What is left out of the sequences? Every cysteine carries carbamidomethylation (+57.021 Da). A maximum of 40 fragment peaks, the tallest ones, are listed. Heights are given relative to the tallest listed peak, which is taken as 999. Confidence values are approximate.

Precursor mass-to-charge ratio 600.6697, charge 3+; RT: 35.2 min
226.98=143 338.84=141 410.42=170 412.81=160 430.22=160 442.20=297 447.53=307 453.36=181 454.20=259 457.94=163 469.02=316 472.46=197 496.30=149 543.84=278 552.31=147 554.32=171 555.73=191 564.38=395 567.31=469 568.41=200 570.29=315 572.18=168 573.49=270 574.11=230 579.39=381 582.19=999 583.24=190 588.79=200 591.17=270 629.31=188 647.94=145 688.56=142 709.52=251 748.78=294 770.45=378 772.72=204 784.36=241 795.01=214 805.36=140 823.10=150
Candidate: M[+15.9949]LFKELELNQHLLR
Probability: 90%
PTMs: oxidation on M1; Molecular formula: C81H134N22O22S; Share of listed intensity explained: 10%; Backbone bonds with an ion: 2 of 13; From protein: ATP-dependent RNA helicase CshA (C8U37_11537, A0A2T5IGJ4); Species: Trichococcus patagoniensis; Order taken from the database: M1-L2, F3-E7, L8-R14
Assigned peaks: y7^2 at 447.53, b7^2 at 454.20, y12^2 at 770.45

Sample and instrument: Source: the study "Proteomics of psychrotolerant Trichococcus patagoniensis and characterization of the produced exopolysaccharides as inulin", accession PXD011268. The sample is from Trichococcus patagoniensis. Sample conditions: strain: DSM 18806T; material: cells; treatment: growth at 0 °C; extract: French press lysate, in-gel tryptic digest; fraction: gel slice b. Digestion enzyme: trypsin. Run on LTQ Orbitrap, fragmented with CID. Expect fragment mass errors of up to 0.5 m/z.